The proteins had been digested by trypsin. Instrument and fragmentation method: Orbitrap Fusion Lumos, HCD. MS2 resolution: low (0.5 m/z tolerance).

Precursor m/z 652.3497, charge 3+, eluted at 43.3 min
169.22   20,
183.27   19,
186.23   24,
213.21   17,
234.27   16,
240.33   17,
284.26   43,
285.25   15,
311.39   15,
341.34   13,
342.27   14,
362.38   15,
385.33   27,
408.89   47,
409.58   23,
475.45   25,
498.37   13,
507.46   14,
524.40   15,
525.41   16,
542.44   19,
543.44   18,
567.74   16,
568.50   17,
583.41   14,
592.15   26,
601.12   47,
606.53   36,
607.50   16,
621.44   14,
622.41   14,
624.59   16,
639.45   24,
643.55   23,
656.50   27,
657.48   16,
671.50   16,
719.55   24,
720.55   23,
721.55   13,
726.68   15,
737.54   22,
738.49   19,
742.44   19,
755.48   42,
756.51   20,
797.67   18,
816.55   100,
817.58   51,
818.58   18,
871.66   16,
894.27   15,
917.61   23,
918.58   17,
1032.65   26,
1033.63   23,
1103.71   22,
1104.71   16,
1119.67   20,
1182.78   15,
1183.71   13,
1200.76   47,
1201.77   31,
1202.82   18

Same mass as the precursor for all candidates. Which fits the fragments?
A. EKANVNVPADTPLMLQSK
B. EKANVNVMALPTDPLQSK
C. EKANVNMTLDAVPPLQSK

A

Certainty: confident, 99%
Annotated peaks: 234.27 is y2; 362.38 is y3; 408.89 is y7 2+; 475.45 is y4; 524.40 is b5-H2O; 525.41 is b5-NH3; 542.44 is b5; 601.12 is y11 2+; 606.53 is y5; 607.50 is y5 iso1; 639.45 is b6-NH3; 656.50 is b6; 719.55 is y6; 737.54 is b7-H2O; 755.48 is b7; 756.51 is b7 iso1; 797.67 is b15 2+; 816.55 is y7; 817.58 is y7 iso1; 917.61 is y8; 918.58 is y8 iso1; 1032.65 is y9; 1103.71 is y10; 1104.71 is y10 iso1; 1182.78 is y11-H2O; 1183.71 is y11-H2O iso1; 1200.76 is y11; 1201.77 is y11 iso1